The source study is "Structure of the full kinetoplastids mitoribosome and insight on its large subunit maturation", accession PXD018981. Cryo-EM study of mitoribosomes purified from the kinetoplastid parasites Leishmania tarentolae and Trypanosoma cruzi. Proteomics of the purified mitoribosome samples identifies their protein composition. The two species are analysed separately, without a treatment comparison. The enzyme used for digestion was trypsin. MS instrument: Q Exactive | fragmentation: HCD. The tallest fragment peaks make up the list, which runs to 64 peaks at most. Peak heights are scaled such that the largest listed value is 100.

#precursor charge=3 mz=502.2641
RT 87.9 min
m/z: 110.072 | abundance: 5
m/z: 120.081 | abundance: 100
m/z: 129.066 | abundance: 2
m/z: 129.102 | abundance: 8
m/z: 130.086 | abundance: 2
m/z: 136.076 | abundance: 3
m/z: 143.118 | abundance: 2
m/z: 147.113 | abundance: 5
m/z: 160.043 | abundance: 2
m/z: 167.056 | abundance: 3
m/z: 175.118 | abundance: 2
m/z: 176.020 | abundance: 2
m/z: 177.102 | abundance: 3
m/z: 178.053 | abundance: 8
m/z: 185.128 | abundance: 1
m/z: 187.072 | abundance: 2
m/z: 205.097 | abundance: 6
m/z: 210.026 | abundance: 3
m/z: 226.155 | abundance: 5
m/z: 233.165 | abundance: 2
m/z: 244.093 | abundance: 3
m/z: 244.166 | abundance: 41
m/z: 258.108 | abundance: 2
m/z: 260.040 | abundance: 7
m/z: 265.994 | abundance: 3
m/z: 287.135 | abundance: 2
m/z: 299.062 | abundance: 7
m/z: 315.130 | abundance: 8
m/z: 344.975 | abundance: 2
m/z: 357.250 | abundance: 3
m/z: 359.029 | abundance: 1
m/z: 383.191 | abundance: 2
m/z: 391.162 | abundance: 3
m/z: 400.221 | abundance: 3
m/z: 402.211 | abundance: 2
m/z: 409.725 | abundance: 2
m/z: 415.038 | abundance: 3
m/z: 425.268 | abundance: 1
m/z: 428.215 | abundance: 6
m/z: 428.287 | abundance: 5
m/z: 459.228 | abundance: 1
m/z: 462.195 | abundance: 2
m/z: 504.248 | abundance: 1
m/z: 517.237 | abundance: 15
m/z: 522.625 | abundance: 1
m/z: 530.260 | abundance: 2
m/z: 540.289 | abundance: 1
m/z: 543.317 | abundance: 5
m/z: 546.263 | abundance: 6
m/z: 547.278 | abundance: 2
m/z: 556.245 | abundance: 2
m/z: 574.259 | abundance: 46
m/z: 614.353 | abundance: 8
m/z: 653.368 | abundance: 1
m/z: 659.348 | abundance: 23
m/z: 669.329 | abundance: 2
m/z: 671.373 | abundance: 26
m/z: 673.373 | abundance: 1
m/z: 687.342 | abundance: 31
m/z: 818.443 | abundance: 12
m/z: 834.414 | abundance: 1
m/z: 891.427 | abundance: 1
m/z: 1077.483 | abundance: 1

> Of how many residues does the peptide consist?
Number of residues: 15.

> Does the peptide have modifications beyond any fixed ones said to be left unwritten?
Yes. What should be reported: deamidation on N5.

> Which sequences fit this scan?
RASSN[Deamidated]GIFGADALPK
Estimated confidence: confident, 99%

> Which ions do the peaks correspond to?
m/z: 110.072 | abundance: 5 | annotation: none
m/z: 120.081 | abundance: 100 | annotation: immonium F
m/z: 129.066 | abundance: 2 | annotation: GA internal
m/z: 129.102 | abundance: 8 | annotation: y1-H2O
m/z: 130.086 | abundance: 2 | annotation: y1-NH3
m/z: 136.076 | abundance: 3 | annotation: none
m/z: 143.118 | abundance: 2 | annotation: none
m/z: 147.113 | abundance: 5 | annotation: y1
m/z: 160.043 | abundance: 2 | annotation: none
m/z: 167.056 | abundance: 3 | annotation: none
m/z: 175.118 | abundance: 2 | annotation: none
m/z: 176.020 | abundance: 2 | annotation: none
m/z: 177.102 | abundance: 3 | annotation: FG-CO internal
m/z: 178.053 | abundance: 8 | annotation: none
m/z: 185.128 | abundance: 1 | annotation: AL internal
m/z: 187.072 | abundance: 2 | annotation: AD internal
m/z: 205.097 | abundance: 6 | annotation: FG internal
m/z: 210.026 | abundance: 3 | annotation: none
m/z: 226.155 | abundance: 5 | annotation: y2-H2O
m/z: 233.165 | abundance: 2 | annotation: none
m/z: 244.093 | abundance: 3 | annotation: GAD internal
m/z: 244.166 | abundance: 41 | annotation: y2
m/z: 258.108 | abundance: 2 | annotation: ADA internal
m/z: 260.040 | abundance: 7 | annotation: none
m/z: 265.994 | abundance: 3 | annotation: none
m/z: 287.135 | abundance: 2 | annotation: none
m/z: 299.062 | abundance: 7 | annotation: none
m/z: 315.130 | abundance: 8 | annotation: GADA internal
m/z: 344.975 | abundance: 2 | annotation: none
m/z: 357.250 | abundance: 3 | annotation: y3
m/z: 359.029 | abundance: 1 | annotation: none
m/z: 383.191 | abundance: 2 | annotation: none
m/z: 391.162 | abundance: 3 | annotation: FGAD internal
m/z: 400.221 | abundance: 3 | annotation: none
m/z: 402.211 | abundance: 2 | annotation: b4
m/z: 409.725 | abundance: 2 | annotation: y8 2+
m/z: 415.038 | abundance: 3 | annotation: none
m/z: 425.268 | abundance: 1 | annotation: none
m/z: 428.215 | abundance: 6 | annotation: none
m/z: 428.287 | abundance: 5 | annotation: y4
m/z: 459.228 | abundance: 1 | annotation: none
m/z: 462.195 | abundance: 2 | annotation: none
m/z: 504.248 | abundance: 1 | annotation: none
m/z: 517.237 | abundance: 15 | annotation: b5
m/z: 522.625 | abundance: 1 | annotation: none
m/z: 530.260 | abundance: 2 | annotation: none
m/z: 540.289 | abundance: 1 | annotation: none
m/z: 543.317 | abundance: 5 | annotation: y5
m/z: 546.263 | abundance: 6 | annotation: a6
m/z: 547.278 | abundance: 2 | annotation: none
m/z: 556.245 | abundance: 2 | annotation: b6-H2O
m/z: 574.259 | abundance: 46 | annotation: b6
m/z: 614.353 | abundance: 8 | annotation: y6
m/z: 653.368 | abundance: 1 | annotation: y7-H2O
m/z: 659.348 | abundance: 23 | annotation: a7
m/z: 669.329 | abundance: 2 | annotation: b7-H2O
m/z: 671.373 | abundance: 26 | annotation: y7
m/z: 673.373 | abundance: 1 | annotation: none
m/z: 687.342 | abundance: 31 | annotation: b7
m/z: 818.443 | abundance: 12 | annotation: y8
m/z: 834.414 | abundance: 1 | annotation: b8
m/z: 891.427 | abundance: 1 | annotation: b9
m/z: 1077.483 | abundance: 1 | annotation: none

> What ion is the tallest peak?
The peak at m/z 120.081 is assigned to immonium F, which represents the immonium ion of phenylalanine.

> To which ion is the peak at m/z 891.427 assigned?
The peak at m/z 891.427 is assigned to b9, which represents the first 9 residues (RASSNGIFG), charge 1+.